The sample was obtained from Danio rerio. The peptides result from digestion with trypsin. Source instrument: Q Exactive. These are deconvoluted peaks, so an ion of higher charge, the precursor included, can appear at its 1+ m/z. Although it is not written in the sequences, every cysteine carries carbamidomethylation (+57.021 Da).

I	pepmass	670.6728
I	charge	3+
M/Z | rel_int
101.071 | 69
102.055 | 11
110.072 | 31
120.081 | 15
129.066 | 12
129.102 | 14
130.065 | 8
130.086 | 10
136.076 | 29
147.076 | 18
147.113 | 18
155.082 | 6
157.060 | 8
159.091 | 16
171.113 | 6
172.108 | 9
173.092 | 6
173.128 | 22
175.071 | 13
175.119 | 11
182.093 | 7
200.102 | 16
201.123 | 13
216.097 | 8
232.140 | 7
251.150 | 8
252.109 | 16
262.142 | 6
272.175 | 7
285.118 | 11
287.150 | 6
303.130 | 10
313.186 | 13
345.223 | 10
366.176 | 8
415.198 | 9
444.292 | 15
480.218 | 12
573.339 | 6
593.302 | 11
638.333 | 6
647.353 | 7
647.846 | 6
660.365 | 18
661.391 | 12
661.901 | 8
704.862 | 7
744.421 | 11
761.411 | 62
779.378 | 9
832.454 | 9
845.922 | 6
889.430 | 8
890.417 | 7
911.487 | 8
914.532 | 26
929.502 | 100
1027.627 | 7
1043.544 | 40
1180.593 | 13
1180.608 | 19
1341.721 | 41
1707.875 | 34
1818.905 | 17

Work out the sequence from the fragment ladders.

Precursor neutral mass is 2008.997 Da (m/z 670.6728, charge state 3+).

Take water plus a proton (19.018) as the start and read the y series from the C-terminus:
y1 175.119: +156.101 = R
y2 232.140: +57.021 = G
y3 345.223: +113.083 = L/I
y4 444.292: +99.069 = V
y5 573.339: +129.047 = E
y6 660.365: +87.026 = S
y7 761.411: +101.046 = T
y8 832.454: +71.043 = A
y9 929.502: +97.048 = P
y10 1043.544: +114.042 = N
y11 1180.608: +137.064 = H
y(n) 1707.875: +527.267 = residues left unassigned
The gap from the last y ion to the whole peptide (MH+) is 302.13, which corresponds to residues left unassigned

b fragments, read from the N-terminus, starting with one proton (1.007):
b2 175.071: +174.064 = tentatively S + S
b3 303.130: +128.059 = Q

These singly charged ions give only part of the sequence: (174.064 Da)Q(527.267 Da)HNPATSEVLGR. Leu and Ile weigh the same, so both are written L.

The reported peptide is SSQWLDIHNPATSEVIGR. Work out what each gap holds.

SS weighs 174.064, for the gap of 174.064.
WLDI weighs 527.274, for the gap of 527.267.
The whole peptide comes to 2008.997 Da, against 2008.997 measured.

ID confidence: almost certain, 99%
Identified fragments:
929.502 y(9)
101.071 Q immonium
761.411 y(7)
1043.544 y(10)
1707.875 y(15)
110.072 H immonium
1180.608 y(11)
147.076 a(2)
660.365 y(6)
1818.905 y(16)-17
159.091 W immonium
252.109 internal HN
444.292 y(4)
175.071 b(2)
480.218 internal DIHN
285.118 b(3)-18
102.055 E immonium
175.119 y(1)
303.130 b(3)
345.223 y(3)
415.198 internal WLD
832.454 y(8)
216.097 internal SQ
366.176 internal DIH
911.487 y(9)-18
251.150 internal IH
157.060 b(2)-18
704.862 y(13)(2+)
647.353 y(12)(2+)
232.140 y(2)
171.113 internal IG
155.082 internal AT-18
845.922 y(15)-17(2+)
173.092 internal AT
573.339 y(5)